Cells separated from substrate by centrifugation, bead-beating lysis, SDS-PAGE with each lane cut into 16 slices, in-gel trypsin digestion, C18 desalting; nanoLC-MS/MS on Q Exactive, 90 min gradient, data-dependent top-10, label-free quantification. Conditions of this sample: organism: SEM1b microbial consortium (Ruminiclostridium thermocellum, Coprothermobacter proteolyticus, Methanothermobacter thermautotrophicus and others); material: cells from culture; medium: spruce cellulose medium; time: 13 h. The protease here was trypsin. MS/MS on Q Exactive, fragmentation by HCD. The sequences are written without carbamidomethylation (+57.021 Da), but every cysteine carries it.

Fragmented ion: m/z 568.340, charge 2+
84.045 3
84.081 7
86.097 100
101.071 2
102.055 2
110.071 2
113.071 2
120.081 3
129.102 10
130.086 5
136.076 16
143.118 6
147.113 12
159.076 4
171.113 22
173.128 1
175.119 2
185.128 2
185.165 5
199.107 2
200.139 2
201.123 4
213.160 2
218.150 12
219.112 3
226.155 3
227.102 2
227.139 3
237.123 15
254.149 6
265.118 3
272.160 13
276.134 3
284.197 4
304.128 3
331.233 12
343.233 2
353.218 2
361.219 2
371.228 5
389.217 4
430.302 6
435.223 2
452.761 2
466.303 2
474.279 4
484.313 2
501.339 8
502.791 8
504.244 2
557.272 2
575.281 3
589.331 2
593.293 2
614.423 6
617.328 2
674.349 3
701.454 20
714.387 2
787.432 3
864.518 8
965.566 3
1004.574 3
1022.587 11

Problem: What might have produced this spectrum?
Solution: IGTYSLAVLAK (prob. 99%)

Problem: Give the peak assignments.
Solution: 84.08 imm. K-NH3, 86.10 imm. L/I, 129.10 y1-H2O+, 130.09 y1-NH3+, 136.08 imm. Y, 143.12 a2+, 147.11 y1+, 159.08 internal GT, 171.11 b2+, 185.13 internal LA, 185.17 internal VL-CO, 200.14 y2-H2O+, 201.12 y2-NH3+, 213.16 internal VL, 218.15 y2+, 237.12 internal TY-CO, 254.15 b3-H2O+, 265.12 internal TY, 272.16 b3+, 284.20 internal LAV, 331.23 y3+, 371.23 internal SLAV, 430.30 y4+, 435.22 b4+, 474.28 y9-H2O++, 484.31 y5-NH3+, 501.34 y5+, 502.79 y10-H2O++, 504.24 b5-H2O+, 614.42 y6+, 617.33 b6-H2O+, 701.45 y7+, 787.43 b8-H2O+, 864.52 y8+, 965.57 y9+, 1004.57 y10-H2O+, 1022.59 y10+

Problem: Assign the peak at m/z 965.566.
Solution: Ion: y9+. m/z: 965.566. Corresponds to the last 9 residues (TYSLAVLAK), charge 1+.

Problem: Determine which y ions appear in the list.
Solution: y1, y2, y3, y4, y5, y6, y7, y8, y9 and y10.